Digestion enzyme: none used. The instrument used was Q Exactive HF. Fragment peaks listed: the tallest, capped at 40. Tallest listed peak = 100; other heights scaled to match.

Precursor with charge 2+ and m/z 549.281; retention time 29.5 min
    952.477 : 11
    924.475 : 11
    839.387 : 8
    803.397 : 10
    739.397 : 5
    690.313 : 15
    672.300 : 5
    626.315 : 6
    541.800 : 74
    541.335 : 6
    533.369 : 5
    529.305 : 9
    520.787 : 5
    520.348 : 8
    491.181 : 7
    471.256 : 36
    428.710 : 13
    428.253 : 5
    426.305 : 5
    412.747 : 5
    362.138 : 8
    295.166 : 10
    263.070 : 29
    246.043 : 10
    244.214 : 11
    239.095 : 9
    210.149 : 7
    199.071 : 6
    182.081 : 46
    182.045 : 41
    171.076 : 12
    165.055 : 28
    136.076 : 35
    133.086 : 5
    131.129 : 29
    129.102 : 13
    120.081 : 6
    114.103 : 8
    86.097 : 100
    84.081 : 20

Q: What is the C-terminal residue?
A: Y, that is, tyrosine.

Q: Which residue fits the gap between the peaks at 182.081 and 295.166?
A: A difference of 113.085 is observed; it matches leucine or isoleucine (L/I), residue mass 113.084.

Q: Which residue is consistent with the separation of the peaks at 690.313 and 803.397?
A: The difference is 113.084, which corresponds to leucine or isoleucine (L/I), residue mass 113.084.

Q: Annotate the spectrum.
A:
182.081  y1+
295.166  y2+
263.070  b2+
362.138  b3+
491.181  b4+
690.313  b6+
803.397  b7+
199.071  b2-CH4SO+
626.315  b6-CH4SO+
672.300  b6-H2O+
739.397  b7-CH4SO+
426.305  KALL internal
428.253  VEKA internal
84.081  Imm-K-NH3
86.097  Imm-L/I
136.076  Imm-Y

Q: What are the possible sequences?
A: {"DM(+15.99)VEKALLY": "near certain"}

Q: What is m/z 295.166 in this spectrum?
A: Ion: y2+. m/z: 295.166. Corresponds to the last 2 residues (LY), charge 1+.

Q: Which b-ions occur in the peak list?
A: b2, b3, b4, b6 and b7.

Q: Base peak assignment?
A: The peak at m/z 86.097 is the ion Imm-L/I, which here means the immonium ion of leucine or isoleucine.